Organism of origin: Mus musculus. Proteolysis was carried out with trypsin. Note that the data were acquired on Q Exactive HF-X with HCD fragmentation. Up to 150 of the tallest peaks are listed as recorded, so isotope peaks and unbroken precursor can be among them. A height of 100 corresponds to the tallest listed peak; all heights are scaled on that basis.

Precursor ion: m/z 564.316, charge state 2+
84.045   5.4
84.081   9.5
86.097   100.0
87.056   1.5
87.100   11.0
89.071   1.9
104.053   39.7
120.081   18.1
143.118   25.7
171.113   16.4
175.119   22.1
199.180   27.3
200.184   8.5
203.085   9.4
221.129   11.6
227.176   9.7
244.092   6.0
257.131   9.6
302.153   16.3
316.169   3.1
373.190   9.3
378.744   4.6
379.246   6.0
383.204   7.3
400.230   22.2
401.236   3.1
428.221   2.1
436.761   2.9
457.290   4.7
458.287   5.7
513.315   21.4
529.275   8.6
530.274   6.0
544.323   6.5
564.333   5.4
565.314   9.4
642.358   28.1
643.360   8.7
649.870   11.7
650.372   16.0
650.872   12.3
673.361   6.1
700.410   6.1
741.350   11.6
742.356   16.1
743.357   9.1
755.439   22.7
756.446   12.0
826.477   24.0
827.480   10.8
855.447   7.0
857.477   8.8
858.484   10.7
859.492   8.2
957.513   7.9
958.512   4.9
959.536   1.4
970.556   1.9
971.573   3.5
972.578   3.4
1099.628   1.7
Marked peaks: 175.119: y1 +R | 400.230: y3 +PQ | 513.315: y4 +L | 642.358: y5 +E | 755.439: y6 +L | 826.477: y7 +A | 957.513: y8 +M | 171.113: b2 +GL | 302.153: b3 +M | 373.190: b4 +A | 383.204: y3-NH3 | 143.118: a2 | 203.085: internal MA | 316.169: internal LMA | 84.045: immonium E-H2O | 86.097: immonium L/I | 104.053: immonium M | 87.100: immonium L/I isotope | 401.236: y3 isotope | 643.360: y5 isotope | 756.446: y6 isotope | 827.480: y7 isotope | 958.512: y8 isotope
Best hit: GLMALELPQR (0.99)
PTMs: none | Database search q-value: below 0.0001 | Neutral mass: 1126.617 Da | Order not fixed by the main ion series: G1-L2, P8-Q9